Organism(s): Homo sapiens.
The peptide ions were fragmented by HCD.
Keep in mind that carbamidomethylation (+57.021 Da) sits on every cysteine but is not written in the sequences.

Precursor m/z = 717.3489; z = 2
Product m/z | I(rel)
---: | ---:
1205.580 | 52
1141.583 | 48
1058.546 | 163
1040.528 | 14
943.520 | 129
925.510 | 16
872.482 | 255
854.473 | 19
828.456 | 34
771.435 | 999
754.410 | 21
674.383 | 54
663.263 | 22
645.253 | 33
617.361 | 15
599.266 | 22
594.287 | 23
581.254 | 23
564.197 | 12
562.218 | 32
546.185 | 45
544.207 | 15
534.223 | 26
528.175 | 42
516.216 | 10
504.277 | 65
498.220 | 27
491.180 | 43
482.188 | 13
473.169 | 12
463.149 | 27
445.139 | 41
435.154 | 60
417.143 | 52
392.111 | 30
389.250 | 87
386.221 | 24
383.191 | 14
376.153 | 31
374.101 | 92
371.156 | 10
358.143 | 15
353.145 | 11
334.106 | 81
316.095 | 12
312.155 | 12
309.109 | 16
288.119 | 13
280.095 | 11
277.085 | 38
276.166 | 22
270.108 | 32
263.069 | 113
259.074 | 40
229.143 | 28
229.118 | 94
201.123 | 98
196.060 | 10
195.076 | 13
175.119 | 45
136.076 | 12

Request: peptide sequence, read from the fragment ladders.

Neutral precursor mass: 1432.683 Da, from m/z 717.3489 at charge 2+.

y ladder (C-terminus first), start = water + proton (19.018):
y1 175.119: +156.101 = R
y2 276.166: +101.047 = T
y3 389.250: +113.084 = L/I
y4 504.277: +115.027 = D
y5 617.361: +113.084 = L/I
y6 674.383: +57.022 = G
y7 771.435: +97.052 = P
y8 872.482: +101.047 = T
y9 943.520: +71.038 = A
y10 1058.546: +115.026 = D
y11 1205.580: +147.034 = M(+15.99)
The whole peptide (MH+) lies 228.11 above the last y ion, matching possibly D + L/I, or E + V, or M + P (order not shown)

b fragments, read from the N-terminus, starting with one proton (1.007):
b2 229.118: +228.111 = possibly D + L/I, or E + V, or M + P (order not shown)
b3 376.153: +147.035 = M(+15.99)
b4 491.180: +115.027 = D
b5 562.218: +71.038 = A
b6 663.263: +101.045 = T

Result: [228.111 Da]M[Oxidation]DATPGLDLTR, incomplete where a mass is shown. L = Leu or Ile.

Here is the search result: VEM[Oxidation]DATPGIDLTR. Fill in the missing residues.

Gap 228.111 -> VE (228.111)
The peptide's calculated mass is 1432.687 Da.

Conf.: 0.99
Ion assignments: y1+ = 175.119 | y2+ = 276.166 | y3+ = 389.250 | y4+ = 504.277 | y5+ = 617.361 | y6+ = 674.383 | y7+ = 771.435 | y7++ = 386.221 | y8+ = 872.482 | y9+ = 943.520 | y10+ = 1058.546 | y11+ = 1205.580 | b2+ = 229.118 | b3+ = 376.153 | b4+ = 491.180 | b5+ = 562.218 | b6+ = 663.263 | y7-NH3+ = 754.410 | y8-H2O+ = 854.473 | y9-H2O+ = 925.510 | y10-H2O+ = 1040.528 | y11-CH4SO+ = 1141.583 | y11-H2O++ = 594.287 | b3-CH4SO+ = 312.155 | b3-H2O+ = 358.143 | b4-H2O+ = 473.169 | b5-CH4SO+ = 498.220 | b5-H2O+ = 544.207 | b6-CH4SO+ = 599.266 | b6-H2O+ = 645.253 | a2+ = 201.123 | a5+ = 534.223 | internal EM[Oxidation]-H2O = 259.074 | internal M[Oxidation]D = 263.069 | internal DAT-H2O = 270.108 | internal EM[Oxidation] = 277.085 | internal DAT = 288.119 | internal M[Oxidation]DA = 334.106 | internal EM[Oxidation]D-H2O = 374.101 | internal PGID = 383.191 | internal EM[Oxidation]D = 392.111 | internal M[Oxidation]DAT = 435.154 | internal EM[Oxidation]DA = 463.149